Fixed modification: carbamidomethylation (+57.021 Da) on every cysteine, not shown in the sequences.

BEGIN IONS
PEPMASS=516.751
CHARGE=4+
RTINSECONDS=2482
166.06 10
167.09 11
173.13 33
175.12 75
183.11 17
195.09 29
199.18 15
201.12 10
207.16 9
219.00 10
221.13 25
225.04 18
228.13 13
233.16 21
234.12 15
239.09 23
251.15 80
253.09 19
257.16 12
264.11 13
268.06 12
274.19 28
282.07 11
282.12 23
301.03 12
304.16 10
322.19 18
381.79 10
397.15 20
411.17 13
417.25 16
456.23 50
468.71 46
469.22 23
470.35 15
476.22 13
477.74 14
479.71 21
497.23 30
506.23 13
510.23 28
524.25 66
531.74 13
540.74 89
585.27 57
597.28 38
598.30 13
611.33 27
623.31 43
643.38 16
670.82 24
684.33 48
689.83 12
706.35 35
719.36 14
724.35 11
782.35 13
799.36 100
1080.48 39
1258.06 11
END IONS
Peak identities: 175.12 (y1+ +R), 456.23 (y4+ +GSH), 585.27 (y5+ +E), 684.33 (y6+ +V), 799.36 (y7+ +D), 468.71 (y8++ +H), 497.23 (y9++ +G), 1080.48 (y10+ +S), 540.74 (y10++), 597.28 (y11++ +L), 670.82 (y12++ +F), 251.15 (b2+ +LH), 322.19 (b3+ +A), 524.25 (b5+ +SD), 623.31 (b6+ +V), 724.35 (b7+ +T), 782.35 (y7-NH3+), 531.74 (y10-H2O++), 506.23 (b5-H2O+), 706.35 (b7-H2O+), 167.09 (internal GH-CO), 195.09 (internal GH), 253.09 (internal HD), 264.11 (internal SGH-H2O), 282.12 (internal SGH), 397.15 (internal SGHD)
Best candidate: LHASDVTFLSGHDVEGSHR
Probability: 0.99
PTMs: none
Bonds covered: 14 of 18
Protein match: uroporphyrinogen-III C-methyltransferase (cobA, A0A0K2GAM7)
Protein positions: 141-159
Taxon: Nitrospira moscoviensis
Precursor neutral mass: 2062.975 Da
Residues the ladder does not order: L1-H2, S4-D5, G16-H18

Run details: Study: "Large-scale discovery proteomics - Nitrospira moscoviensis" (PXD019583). Derived from Nitrospira moscoviensis. Sample conditions: run type: fraction series; strain: M-1; genome: NZ_CP011801.1; material: cells; medium: NOB mineral salts medium with nitrite; setting: membrane bioreactor, steady state; extract: soluble protein fraction, high pH reversed-phase fractionated; fraction: high pH fraction 5. The protein sample was treated with trypsin for digestion. Tandem mass spectra were obtained on Q Exactive.